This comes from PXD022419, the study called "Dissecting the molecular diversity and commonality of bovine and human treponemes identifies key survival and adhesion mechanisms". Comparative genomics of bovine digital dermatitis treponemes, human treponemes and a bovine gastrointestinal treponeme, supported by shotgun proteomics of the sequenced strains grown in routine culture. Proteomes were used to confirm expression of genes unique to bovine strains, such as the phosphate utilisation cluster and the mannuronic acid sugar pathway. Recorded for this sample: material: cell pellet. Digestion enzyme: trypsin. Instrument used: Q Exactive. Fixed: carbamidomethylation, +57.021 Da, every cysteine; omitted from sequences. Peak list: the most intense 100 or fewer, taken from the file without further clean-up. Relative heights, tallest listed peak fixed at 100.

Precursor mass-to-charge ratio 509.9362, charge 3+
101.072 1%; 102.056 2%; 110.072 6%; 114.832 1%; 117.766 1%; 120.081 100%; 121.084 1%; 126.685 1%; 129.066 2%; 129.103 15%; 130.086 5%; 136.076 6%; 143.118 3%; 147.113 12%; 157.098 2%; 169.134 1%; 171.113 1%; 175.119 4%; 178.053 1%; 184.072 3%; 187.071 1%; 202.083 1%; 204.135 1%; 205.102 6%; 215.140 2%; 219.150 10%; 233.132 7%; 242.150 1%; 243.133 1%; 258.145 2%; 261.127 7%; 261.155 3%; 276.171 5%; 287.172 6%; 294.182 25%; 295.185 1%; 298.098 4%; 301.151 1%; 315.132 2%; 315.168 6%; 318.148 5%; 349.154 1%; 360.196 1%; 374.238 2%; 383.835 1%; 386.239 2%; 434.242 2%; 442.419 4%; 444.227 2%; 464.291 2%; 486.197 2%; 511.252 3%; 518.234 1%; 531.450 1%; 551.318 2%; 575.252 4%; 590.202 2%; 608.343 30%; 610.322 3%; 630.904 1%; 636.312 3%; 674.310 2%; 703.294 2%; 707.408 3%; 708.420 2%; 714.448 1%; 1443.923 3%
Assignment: M(+15.99)LGAEGVFVGSGIFK
Probability: 99%
Other possibilities: none found
PTMs: oxidation on M1 | Molecular formula: C70H110N16O20S | Calculated monoisotopic mass: 1526.7803 Da | Precursor error: +4.2 ppm | Intensity explained: 75% | Backbone bonds with an ion: 12 of 14 | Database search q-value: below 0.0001 | Protein match: Pyridoxal 5'-phosphate synthase subunit PdxS (pdxS, A0A0B7GZH6) | Location: 220-234 | Order taken from the database: M1-L2, A4-E5
Peak assignments:
| m/z | ion |
|---|---|
| 101.072 | internal-GA-CO |
| 102.056 | immonium E |
| 120.081 | immonium F |
| 121.084 | immonium F 13C |
| 129.066 | internal-GA |
| 129.103 | y(1)-H2O |
| 130.086 | y(1)-NH3 |
| 143.118 | internal-LG-CO |
| 147.113 | y(1) |
| 157.098 | internal-GV |
| 171.113 | internal-LG |
| 184.072 | internal-GSG-H2O |
| 187.071 | internal-EG |
| 202.083 | internal-GSG |
| 204.135 | y(3)(2+) |
| 233.132 | a(2) |
| 242.150 | internal-LGA |
| 258.145 | internal-SGI |
| 261.127 | b(2) |
| 276.171 | y(2)-H2O |
| 294.182 | y(2) |
| 295.185 | y(2) 13C |
| 301.151 | internal-VGSG |
| 315.132 | internal-GAEG |
| 315.168 | internal-GSGI |
| 318.148 | b(3) |
| 464.291 | y(4) |
| 511.252 | b(6)-CH4SO |
| 518.234 | b(5) |
| 551.318 | y(5) |
| 575.252 | b(6) |
| 608.343 | y(6) |
| 610.322 | b(7)-CH4SO |
| 674.310 | b(7) |
| 707.408 | y(7) |